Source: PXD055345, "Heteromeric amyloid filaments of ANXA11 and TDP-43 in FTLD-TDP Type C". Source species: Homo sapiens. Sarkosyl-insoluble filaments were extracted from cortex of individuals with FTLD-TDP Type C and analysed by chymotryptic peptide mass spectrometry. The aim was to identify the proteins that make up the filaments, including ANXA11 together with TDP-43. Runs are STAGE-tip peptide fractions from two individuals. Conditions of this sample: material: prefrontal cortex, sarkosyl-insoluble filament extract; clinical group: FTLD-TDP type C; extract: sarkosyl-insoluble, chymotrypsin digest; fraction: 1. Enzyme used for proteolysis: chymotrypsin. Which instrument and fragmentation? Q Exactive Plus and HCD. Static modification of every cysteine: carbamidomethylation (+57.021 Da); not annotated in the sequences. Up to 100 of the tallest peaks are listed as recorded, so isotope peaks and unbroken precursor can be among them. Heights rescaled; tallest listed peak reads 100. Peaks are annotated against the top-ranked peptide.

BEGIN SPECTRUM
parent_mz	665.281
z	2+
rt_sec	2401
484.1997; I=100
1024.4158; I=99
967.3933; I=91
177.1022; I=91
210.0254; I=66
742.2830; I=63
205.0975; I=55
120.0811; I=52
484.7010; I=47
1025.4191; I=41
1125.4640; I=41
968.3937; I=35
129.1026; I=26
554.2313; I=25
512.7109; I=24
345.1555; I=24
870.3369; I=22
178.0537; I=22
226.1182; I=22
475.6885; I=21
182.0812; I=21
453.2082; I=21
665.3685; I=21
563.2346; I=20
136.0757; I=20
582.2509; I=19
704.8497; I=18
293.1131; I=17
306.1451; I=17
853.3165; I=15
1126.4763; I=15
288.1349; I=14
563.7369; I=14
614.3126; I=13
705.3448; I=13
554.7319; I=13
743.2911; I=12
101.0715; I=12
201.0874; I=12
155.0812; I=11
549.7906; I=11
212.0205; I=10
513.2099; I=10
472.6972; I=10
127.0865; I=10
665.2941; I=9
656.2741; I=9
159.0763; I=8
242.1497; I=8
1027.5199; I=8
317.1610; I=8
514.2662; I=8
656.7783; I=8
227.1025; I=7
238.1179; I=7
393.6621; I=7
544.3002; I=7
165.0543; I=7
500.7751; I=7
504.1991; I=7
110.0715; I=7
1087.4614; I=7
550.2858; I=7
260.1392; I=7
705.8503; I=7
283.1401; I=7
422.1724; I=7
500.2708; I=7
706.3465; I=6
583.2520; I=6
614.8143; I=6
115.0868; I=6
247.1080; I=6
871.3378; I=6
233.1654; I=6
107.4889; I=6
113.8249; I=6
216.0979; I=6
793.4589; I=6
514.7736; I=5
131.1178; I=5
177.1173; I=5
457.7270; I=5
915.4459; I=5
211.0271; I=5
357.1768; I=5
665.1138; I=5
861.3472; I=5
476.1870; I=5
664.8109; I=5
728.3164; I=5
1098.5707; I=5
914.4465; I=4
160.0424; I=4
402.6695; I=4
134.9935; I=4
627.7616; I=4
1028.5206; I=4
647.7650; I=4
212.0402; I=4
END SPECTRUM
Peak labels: 182.0812 y(1), 453.2082 y(3), 582.2509 y(4), 742.2830 y(5), 870.3369 y(6), 967.3933 y(7), 484.1997 y(7)^2, 1024.4158 y(8), 512.7109 y(8)^2, 1125.4640 y(9), 563.2346 y(9)^2, 205.0975 b(2), 306.1451 b(3), 853.3165 y(6)-NH3, 475.6885 y(7)-NH3^2, 504.1991 y(8)-NH3^2, 554.2313 y(9)-H2O^2, 627.7616 y(10)-H2O^2, 288.1349 b(3)-H2O, 345.1555 b(4)-H2O, 177.1022 a(2), 656.2741 prec-H2O^2, 127.0865 internal GP-CO, 155.0812 internal GP, 159.0763 internal TG, 226.1182 internal PQ, 283.1401 internal GPQ, 101.0715 imm(Q), 120.0811 imm(F), 136.0757 imm(Y), 476.1870 y(7)-NH3^2 M+1, 484.7010 y(7)^2 M+1, 513.2099 y(8)^2 M+1, 554.7319 y(9)-H2O^2 M+1, 563.7369 y(9)^2 M+1, 583.2520 y(4) M+1, 656.7783 prec-H2O^2 M+1, 743.2911 y(5) M+1, 871.3378 y(6) M+1, 968.3937 y(7) M+1, 1025.4191 y(8) M+1, 1126.4763 y(9) M+1
Interpretation: GFTGPQCERDY
Estimated confidence: 99%
Modified residues: only the fixed ones | Chemical formula: C56H80N16O20S | Monoisotopic mass: 1328.5456 Da | Explained intensity: 69% | Cleavages seen: 8 of 10 | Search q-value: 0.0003 | Neutral mass: 1328.547 Da | Stretches of unproven order: G1-F2, R9-D10